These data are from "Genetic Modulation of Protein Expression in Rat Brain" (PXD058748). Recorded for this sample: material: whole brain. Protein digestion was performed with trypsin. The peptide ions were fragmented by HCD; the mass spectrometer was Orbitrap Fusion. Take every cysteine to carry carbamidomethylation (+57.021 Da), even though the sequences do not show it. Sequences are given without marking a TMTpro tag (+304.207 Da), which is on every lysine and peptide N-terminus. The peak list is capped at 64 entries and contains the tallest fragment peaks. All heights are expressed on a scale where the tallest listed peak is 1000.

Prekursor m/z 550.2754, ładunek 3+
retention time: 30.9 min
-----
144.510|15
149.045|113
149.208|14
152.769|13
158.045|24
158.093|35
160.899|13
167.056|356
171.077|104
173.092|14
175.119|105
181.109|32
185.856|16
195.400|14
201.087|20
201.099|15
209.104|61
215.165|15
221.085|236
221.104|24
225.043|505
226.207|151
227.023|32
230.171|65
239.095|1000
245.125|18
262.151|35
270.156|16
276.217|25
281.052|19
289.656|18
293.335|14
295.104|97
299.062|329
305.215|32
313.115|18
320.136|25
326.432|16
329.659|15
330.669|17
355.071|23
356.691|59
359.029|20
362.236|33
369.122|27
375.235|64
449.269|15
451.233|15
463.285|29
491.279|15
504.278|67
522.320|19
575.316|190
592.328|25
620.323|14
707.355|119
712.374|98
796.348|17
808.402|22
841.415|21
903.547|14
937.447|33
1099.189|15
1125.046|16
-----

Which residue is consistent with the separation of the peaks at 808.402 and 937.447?
The gap is 129.045, which matches glutamate (E), residue mass 129.043.

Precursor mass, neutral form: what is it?
In daltons, 1647.804, from (m/z − 1.00728) × 3.

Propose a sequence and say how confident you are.
GTEDTEHAEISR
How sure: 0.99

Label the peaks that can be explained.
575.316 y5; 707.355 b4; 175.119 y1; 712.374 y6; 504.278 y4; 375.235 y3; 356.691 y6(2+); 158.093 y1-17; 262.151 y2; 937.447 b6; 362.236 b1; 305.215 intact tag; 463.285 b2; 592.328 b3; 808.402 b5; 841.415 y7; 245.125 y2-17; 451.233 HAEI internal

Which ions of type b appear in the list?
b1, b2, b3, b4, b5 and b6.

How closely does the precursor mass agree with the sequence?
Expected m/z 550.2748; deviation +1.1 ppm.

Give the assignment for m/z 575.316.
m/z 575.316 is due to y5, that is, the last 5 residues (AEISR), charge 1+.